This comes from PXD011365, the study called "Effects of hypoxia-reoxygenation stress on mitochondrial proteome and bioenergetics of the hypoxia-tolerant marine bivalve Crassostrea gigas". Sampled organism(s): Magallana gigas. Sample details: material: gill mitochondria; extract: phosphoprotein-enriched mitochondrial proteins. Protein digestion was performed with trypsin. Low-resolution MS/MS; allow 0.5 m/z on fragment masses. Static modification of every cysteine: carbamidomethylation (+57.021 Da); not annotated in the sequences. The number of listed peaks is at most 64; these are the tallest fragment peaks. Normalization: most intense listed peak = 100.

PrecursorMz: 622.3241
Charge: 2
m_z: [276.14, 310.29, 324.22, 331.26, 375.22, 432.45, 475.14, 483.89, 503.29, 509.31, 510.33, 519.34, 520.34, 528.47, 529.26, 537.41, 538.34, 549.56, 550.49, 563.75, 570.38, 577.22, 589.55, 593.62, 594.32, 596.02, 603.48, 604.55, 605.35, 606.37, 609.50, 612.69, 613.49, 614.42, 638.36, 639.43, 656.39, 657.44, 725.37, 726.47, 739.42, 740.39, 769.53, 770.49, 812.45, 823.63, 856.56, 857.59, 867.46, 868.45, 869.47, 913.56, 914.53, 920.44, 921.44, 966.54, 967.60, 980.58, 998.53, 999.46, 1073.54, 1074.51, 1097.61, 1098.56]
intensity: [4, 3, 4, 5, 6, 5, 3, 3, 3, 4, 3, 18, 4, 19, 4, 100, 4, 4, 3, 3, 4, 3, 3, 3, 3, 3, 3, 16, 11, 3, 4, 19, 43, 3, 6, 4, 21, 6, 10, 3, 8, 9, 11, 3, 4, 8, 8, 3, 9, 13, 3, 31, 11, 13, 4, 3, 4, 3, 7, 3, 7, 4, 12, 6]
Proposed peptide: GLCGSIHSSVVK (very high, 99%)
Modifications: only the fixed ones
Elemental formula: C52H90N16O17S
Monoisotopic mass: 1242.6391 Da
Bonds covered: 9 of 11
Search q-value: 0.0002
Peak assignments: 537.41 y10++, 613.49 p-H2O++, 913.56 y9+, 656.39 y6+, 528.47 y10-H2O++, 519.34 y5+, 1097.61 b11+, 769.53 y7+, 914.53 y9+ iso1, 725.37 b7+, 856.56 y8+, 998.53 b10+, 1073.54 y10+, 657.44 y6+ iso1, 1098.56 b11+ iso1, 638.36 y6-H2O+, 331.26 b3+, 432.45 y4+, 520.34 y5+ iso1, 570.38 b6-H2O+, 812.45 b8+, 1074.51 y10+ iso1, 726.47 b7+ iso1, 475.14 b5+, 999.46 b10+ iso1, 770.49 y7+ iso1, 857.59 y8+ iso1, 980.58 b10-H2O+